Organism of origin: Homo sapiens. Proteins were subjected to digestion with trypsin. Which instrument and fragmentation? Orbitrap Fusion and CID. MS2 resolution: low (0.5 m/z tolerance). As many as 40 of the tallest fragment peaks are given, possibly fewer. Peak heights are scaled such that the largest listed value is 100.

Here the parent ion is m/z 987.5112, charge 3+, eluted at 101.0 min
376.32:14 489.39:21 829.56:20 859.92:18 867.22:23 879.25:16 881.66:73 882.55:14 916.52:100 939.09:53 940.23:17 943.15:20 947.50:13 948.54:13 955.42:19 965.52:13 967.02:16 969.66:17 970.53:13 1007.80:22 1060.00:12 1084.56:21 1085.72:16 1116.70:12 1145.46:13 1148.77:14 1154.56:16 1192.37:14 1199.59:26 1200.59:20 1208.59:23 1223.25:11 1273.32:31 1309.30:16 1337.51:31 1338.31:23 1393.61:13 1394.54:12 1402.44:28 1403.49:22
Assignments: y8 = 947.50, y13(2+) = 881.66, y14(2+) +D = 939.09, b7 = 969.66, b8 +D = 1084.56, b9 +D = 1199.59, b11(2+) +TK[TMT6plex] = 829.56, b12(2+) +V = 879.25, b13(2+) +Q = 943.15, b14(2+) +E = 1007.80, b21(2+) = 1393.61, y21(2+) or b20(2+) = 1337.51, b7+i = 970.53, b8+i = 1085.72, b9+i = 1200.59
Best hit: [TMT6plex]-GLQEAQLDDTK[TMT6plex]VQEGSQEEELR (99%)
PTMs: a TMT 6/10/11-plex tag on the N-terminus and a TMT 6/10/11-plex tag on K11
Formula: C118[13C]8H208N32[15N]2O47
Monoisotopic mass: 2959.5140 Da
Error: -0.8 ppm
Share of listed intensity explained: 42%
Cleavages seen: 8 of 21
Order not fixed by the main ion series: G1-L7, T10-K11, G15-L21